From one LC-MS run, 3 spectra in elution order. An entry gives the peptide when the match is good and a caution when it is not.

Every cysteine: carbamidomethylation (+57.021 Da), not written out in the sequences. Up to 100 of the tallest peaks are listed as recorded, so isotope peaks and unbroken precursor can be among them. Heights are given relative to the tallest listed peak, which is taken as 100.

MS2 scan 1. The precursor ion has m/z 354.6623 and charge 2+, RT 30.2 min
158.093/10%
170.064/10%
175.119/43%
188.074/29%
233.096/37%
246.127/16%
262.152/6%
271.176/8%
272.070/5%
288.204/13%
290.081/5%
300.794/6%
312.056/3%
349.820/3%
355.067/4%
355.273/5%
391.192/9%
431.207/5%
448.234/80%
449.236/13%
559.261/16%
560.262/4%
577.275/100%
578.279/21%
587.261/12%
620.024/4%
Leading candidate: MCAAAGK
Reliability: very weak
Runners-up: n/a
Fragment annotation: 577.28 y6, 578.28 y6 13C

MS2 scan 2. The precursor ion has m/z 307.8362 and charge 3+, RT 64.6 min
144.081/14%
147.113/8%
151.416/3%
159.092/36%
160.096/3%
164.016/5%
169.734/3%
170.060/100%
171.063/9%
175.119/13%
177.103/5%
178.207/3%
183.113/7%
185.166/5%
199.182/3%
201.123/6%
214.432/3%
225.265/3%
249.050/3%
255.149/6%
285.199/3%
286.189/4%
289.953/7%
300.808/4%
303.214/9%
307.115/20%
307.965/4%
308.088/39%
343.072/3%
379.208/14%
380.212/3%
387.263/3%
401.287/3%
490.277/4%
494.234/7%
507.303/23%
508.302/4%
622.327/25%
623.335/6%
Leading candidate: WLDGFRK
Reliability: strong
Runners-up: n/a
Modified residues: none
Chemical formula: C44H64N12O10
Share of listed intensity explained: 29%
Source protein: Cytochrome b-c1 complex subunit 7 (Uqcrb, K3W4V0)
Fragment annotation: 159.09 W immonium, 622.33 y5, 507.30 y4, 303.21 y2, 147.11 y1, 623.34 y5 13C, 508.30 y4 13C, 286.19 y2-17, 490.28 y4-17, 160.10 W immonium 13C

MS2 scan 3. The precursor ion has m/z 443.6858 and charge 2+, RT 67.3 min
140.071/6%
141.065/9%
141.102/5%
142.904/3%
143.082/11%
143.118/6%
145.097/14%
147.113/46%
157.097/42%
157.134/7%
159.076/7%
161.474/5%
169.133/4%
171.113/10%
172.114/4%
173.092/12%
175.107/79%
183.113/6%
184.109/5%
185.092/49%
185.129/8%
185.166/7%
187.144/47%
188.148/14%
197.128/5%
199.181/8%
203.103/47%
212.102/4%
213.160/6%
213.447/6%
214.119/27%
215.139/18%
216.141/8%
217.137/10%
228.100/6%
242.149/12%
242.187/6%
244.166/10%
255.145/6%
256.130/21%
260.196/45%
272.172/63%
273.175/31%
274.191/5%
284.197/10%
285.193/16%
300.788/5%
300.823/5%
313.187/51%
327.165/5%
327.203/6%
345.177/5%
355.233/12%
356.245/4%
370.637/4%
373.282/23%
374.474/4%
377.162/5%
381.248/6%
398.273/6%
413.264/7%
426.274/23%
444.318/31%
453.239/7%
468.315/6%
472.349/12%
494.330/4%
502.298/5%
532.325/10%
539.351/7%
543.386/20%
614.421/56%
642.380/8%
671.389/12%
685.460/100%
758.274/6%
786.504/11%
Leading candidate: no peptide assigned

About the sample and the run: This sample is of Rattus norvegicus origin. The sample: strain: Sprague-Dawley; material: liver; treatment: disulfiram; dose: 100 mg/kg body weight; medium: standard diet; time: 12 weeks. Proteins were cut into peptides with trypsin. The spectra come from Q Exactive, and fragmentation was by HCD.